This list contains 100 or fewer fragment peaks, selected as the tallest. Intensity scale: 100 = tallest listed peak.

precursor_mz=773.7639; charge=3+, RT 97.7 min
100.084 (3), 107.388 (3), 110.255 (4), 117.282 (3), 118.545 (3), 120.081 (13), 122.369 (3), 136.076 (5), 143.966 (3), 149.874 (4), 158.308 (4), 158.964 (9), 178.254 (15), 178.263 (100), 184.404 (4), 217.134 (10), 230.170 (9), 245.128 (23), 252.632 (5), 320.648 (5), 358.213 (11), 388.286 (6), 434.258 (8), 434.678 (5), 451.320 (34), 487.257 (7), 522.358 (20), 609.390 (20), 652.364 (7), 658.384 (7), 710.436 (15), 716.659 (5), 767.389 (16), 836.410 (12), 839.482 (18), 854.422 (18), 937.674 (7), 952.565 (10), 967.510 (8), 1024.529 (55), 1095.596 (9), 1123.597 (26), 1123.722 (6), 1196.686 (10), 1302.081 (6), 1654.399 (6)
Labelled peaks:
120.081: imm. F
217.134: internal-PF-CO
245.128: internal-PF
358.213: internal-PFL
434.258: b1
451.320: y1
487.257: internal-PFLE
522.358: y2
609.390: y3
652.364: b3
710.436: y4
767.389: b4
836.410: b5-H2O
839.482: y5
854.422: b5
952.565: y6
967.510: b6
1024.529: b7
1095.596: a8
1123.597: b8
1196.686: y8
Suggested sequence: [TMTpro]-EFADSLGVPFLETSAK[TMTpro]
Est. probability: 0.99
Also possible: n/a
PTMs: a TMTpro tag on the N-terminus and a TMTpro tag on K16 | Chemical formula: C94[13C]14H169N19[15N]4O32 | Calculated mass: 2318.2655 Da | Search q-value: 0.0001 | Source protein: Ras-related protein Rab-1B (Rab1b, Q9D1G1) | Measured neutral mass: 2318.270 Da | Order taken from the database: F2-A3, P9-F10

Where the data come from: The biological material was derived from Mus musculus. Sample conditions: material: heart. Cleavage enzyme: trypsin. MS/MS on Orbitrap Fusion Lumos, fragmentation by HCD.